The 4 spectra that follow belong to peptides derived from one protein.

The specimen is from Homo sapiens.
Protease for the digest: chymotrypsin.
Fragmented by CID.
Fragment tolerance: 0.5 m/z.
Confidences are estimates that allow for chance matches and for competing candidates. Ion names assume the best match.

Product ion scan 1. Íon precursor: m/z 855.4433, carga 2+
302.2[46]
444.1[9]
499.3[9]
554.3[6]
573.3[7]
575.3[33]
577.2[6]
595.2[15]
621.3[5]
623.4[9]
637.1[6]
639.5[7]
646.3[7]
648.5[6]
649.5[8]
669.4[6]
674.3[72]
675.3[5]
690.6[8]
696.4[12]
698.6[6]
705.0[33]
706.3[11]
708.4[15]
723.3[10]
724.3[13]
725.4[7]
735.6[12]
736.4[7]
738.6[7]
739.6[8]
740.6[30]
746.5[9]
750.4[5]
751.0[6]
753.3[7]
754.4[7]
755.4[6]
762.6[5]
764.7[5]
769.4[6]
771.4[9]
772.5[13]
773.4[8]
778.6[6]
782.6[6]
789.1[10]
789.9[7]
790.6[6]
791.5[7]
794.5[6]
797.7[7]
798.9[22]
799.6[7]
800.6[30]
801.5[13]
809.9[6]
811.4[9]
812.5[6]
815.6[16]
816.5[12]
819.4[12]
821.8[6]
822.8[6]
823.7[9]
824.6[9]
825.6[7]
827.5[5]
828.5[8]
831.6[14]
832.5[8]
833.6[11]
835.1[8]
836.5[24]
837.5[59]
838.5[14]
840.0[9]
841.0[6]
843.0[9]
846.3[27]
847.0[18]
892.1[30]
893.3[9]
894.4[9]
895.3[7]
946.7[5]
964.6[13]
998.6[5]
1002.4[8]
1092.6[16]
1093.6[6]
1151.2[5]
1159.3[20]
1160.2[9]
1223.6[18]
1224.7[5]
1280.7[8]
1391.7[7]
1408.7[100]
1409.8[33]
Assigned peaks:
ion	m/z
y2 +PW	302.2
y9	1002.4
y14^2	750.4
y15^2 +P	798.9
b6	595.2
b7 +L	708.4
b8 +Q	836.5
b10 +GA	964.6
b11 +Q	1092.6
b12 +M	1223.6
b13 +G	1280.7
b14 +Q	1408.7
b14^2	705.0
b8-NH3	819.4
b10-H2O	946.7
b14-NH3	1391.7
precursor-H2O^2	846.3
b11 M+1	1093.6
b12 M+1	1224.7
b14 M+1	1409.8
Proposed peptide: IPAKQGLQGAQMGQPW (prob. 0.99)

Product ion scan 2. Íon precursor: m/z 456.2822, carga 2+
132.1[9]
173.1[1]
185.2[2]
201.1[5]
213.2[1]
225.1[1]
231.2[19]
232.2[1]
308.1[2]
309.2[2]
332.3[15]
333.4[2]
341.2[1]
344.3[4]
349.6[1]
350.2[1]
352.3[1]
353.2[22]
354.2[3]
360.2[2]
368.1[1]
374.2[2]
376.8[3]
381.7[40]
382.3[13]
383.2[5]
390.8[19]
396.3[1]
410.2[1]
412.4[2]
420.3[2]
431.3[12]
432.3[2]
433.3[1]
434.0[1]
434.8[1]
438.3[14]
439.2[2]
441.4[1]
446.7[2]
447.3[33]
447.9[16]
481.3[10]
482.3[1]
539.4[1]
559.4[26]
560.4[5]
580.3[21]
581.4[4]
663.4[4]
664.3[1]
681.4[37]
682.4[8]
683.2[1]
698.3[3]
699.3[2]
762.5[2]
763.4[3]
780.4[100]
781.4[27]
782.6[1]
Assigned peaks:
ion	m/z
y1 +L	132.1
y2 +V	231.2
y3 +T	332.3
y4 +V	431.3
y5 +K	559.4
y6^2 +Q	344.3
b3 +(-17.03)-QLQ	353.2
b4 +K	481.3
b5 +V	580.3
b6 +T	681.4
b7 +V	780.4
b7^2	390.8
b6-H2O	663.4
b7-H2O	762.5
b7-NH3	763.4
b7-H2O^2	381.7
precursor-H2O^2	447.3
b3 M+1	354.2
y4 M+1	432.3
b4 M+1	482.3
y5 M+1	560.4
b5 M+1	581.4
b6 M+1	682.4
b7 M+1	781.4
Proposed peptide: (-17.03)-QLQKVTVL (prob. 0.99)

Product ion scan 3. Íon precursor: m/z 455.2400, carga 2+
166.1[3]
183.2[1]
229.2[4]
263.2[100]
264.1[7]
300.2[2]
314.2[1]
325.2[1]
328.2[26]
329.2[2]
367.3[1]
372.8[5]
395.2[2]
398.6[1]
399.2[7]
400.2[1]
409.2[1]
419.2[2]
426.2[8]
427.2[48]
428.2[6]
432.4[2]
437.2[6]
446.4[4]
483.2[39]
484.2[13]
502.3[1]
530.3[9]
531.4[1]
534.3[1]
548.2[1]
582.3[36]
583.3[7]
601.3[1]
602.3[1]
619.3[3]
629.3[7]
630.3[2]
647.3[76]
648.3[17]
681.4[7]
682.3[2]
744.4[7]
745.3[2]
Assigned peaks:
ion	m/z
y1 +F	166.1
y2 +P	263.2
y3 +Y	426.2
y4 +G	483.2
y5 +V	582.3
y6 +V	681.4
b2 +LD	229.2
b3 +V	328.2
b4 +V	427.2
b6 +GY	647.3
b7 +P	744.4
b6-H2O	629.3
a3	300.2
a4	399.2
a6	619.3
precursor-H2O^2	446.4
b4 M+1	428.2
y5 M+1	583.3
b6-H2O M+1	630.3
b6 M+1	648.3
y6 M+1	682.3
b7 M+1	745.3
Proposed peptide: LDVVGYPF (prob. 0.99)

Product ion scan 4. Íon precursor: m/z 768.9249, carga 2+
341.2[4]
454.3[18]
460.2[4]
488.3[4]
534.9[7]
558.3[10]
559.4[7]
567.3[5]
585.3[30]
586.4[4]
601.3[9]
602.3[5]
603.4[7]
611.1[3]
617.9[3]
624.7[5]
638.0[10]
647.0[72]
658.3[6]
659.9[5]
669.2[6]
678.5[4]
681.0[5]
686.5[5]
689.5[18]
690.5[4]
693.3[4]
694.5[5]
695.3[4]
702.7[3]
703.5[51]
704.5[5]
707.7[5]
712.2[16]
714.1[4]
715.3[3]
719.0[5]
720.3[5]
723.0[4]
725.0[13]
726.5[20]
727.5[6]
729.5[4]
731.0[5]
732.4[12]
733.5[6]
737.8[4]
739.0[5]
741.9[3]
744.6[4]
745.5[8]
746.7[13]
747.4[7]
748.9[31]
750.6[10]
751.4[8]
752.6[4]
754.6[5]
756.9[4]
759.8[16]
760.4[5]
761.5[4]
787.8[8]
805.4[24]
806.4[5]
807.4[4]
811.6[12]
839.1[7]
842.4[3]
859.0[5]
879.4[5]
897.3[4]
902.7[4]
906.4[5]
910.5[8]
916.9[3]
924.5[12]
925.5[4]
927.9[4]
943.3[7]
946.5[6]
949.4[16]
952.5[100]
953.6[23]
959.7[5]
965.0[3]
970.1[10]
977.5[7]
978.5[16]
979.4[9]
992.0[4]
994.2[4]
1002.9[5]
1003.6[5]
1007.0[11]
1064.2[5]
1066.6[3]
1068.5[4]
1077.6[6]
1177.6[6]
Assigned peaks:
ion	m/z
y4	488.3
y5 +P	585.3
y6 +F	732.4
y7 +F	879.4
y9 +PT	1077.6
b4	460.2
b6 +PT	658.3
b7 +F	805.4
b8 +F	952.5
b10 +PK	1177.6
b11^2 +D	647.0
b12^2 +I	703.5
b3-H2O	341.2
a8	924.5
precursor-H2O^2	759.8
y5 M+1	586.4
y6 M+1	733.5
b7 M+1	806.4
b8 M+1	953.6
Proposed peptide: TRTTPTFFPKDIL (prob. 0.99)

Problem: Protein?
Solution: Lysosomal alpha-glucosidase (GAA, P10253).

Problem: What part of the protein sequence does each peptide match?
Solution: IPAKQGLQGAQMGQPW (111-126), TRTTPTFFPKDIL (153-165), LDVVGYPF (355-362), QLQKVTVL (900-907).

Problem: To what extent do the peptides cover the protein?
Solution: Residues covered: 45; residues in the protein: 952; coverage: 5%.